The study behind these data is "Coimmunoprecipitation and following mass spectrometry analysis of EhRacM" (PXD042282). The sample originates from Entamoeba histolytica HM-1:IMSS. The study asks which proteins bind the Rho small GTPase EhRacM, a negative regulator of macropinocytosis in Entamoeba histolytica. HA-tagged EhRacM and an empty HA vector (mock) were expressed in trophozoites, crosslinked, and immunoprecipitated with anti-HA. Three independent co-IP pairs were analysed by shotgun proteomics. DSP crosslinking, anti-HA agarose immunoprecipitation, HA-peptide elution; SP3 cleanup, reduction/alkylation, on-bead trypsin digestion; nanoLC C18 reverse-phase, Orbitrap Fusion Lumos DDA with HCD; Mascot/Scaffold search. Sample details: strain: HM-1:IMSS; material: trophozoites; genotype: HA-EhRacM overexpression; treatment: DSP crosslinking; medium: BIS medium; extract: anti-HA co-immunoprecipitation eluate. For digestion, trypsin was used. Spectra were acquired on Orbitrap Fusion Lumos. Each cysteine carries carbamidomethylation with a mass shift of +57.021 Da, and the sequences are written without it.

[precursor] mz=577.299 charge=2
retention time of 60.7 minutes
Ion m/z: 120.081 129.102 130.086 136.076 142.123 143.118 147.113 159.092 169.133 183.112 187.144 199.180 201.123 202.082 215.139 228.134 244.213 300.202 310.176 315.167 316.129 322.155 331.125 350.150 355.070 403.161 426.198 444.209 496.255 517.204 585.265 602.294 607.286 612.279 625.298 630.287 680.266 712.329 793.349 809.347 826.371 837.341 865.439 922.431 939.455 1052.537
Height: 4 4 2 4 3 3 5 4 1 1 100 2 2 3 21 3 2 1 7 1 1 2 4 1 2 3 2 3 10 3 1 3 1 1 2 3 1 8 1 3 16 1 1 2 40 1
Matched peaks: y1 +K = 147.113; y2 +Y = 310.176; y3 +W = 496.255; y4 +E = 625.298; y5 +S = 712.329; y6 +N = 826.371; y7 +L = 939.455; y8 +I = 1052.537; b2 +TI = 215.139; y1-H2O = 129.102; y1-NH3 = 130.086; y4-H2O = 607.286; y6-NH3 = 809.347; y7-NH3 = 922.431; a2 = 187.144; NS internal = 202.082; LN internal = 228.134; LNS internal = 315.167; EW internal = 316.129; WY-CO internal = 322.155; NSE internal = 331.125; WY internal = 350.150; SEW internal = 403.161; LNSE internal = 444.209; NSEW internal = 517.204; Imm-Y = 136.076; Imm-W = 159.092
Potential peptides: {"TILNSEWYK": "99%"}
Modifications: none
Formula: C54H80N12O16
Theoretical neutral mass: 1152.5815 Da
Matched intensity: 87%
Bonds covered: 8 of 8